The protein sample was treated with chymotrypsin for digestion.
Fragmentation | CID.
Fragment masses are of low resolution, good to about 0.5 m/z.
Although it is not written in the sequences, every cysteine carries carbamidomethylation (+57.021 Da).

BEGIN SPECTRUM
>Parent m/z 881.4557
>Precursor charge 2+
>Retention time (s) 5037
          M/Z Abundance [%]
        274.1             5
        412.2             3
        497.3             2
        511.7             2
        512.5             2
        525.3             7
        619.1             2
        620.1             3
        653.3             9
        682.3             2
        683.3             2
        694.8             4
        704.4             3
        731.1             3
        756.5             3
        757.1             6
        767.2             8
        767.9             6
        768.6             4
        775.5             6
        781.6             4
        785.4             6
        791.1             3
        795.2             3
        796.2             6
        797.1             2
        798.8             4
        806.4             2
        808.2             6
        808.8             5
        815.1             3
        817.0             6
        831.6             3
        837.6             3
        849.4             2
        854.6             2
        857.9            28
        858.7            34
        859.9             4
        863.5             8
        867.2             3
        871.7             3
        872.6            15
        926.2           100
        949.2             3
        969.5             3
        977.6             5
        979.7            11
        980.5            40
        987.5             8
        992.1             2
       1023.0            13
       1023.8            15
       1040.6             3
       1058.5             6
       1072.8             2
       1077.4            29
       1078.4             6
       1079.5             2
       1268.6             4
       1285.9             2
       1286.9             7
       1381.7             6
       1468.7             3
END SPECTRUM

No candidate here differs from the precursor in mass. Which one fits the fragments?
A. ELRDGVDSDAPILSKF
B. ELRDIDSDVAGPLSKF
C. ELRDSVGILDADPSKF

ELRDGVDSDAPILSKF, option A.

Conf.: high, 99%
Identified fragments:
704.4 → y6
775.5 → y7
977.6 → y9
817.0 → y15²⁺
785.4 → b7
987.5 → b9
1058.5 → b10
1268.6 → b12
1381.7 → b13
1468.7 → b14
497.3 → b4-NH3
653.3 → b6-NH3
969.5 → b9-H2O
1040.6 → b10-H2O
872.6 → p-H2O²⁺